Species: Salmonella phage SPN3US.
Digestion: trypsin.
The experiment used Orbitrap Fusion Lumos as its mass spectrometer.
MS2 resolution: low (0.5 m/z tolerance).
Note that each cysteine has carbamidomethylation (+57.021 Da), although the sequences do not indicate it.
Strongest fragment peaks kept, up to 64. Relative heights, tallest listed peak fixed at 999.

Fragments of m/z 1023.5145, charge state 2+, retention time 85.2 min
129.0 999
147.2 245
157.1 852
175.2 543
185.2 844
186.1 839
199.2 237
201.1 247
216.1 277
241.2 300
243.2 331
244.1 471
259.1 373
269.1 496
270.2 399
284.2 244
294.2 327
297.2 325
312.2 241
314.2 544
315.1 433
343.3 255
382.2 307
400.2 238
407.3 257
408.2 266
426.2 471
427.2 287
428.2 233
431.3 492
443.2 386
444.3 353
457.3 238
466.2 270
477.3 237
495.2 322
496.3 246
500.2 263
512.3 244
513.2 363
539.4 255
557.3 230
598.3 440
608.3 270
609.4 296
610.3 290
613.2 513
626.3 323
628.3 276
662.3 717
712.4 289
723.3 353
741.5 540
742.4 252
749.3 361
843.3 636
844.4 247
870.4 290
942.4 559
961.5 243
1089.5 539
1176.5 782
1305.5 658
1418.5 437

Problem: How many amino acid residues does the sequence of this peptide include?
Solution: 17 residues long.

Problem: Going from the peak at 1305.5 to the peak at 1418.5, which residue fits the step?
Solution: The residue matching the gap of 113.0 is leucine or isoleucine (L/I), residue mass 113.1.

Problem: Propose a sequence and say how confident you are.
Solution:
1) AIEEGKLESFVTEFYQR (99%)

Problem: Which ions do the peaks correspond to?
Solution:
157.1: a2 or y1-H2O
175.2: y1
185.2: b2
314.2: b3
443.2: b4
466.2: y3
500.2: b5
613.2: y4
628.3: b6
723.3: b7-H2O
741.5: b7
843.3: y6
844.4: y6 isotope
870.4: b8
942.4: y7
1089.5: y8
1176.5: y9
1305.5: y10
1418.5: y11

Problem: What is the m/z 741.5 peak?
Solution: What appears at m/z 741.5 is b7, namely the first 7 residues (AIEEGKL), charge 1+.

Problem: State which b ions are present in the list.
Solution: b2, b3, b4, b5, b6, b7 and b8.

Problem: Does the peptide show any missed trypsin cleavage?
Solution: n = 1; after K6.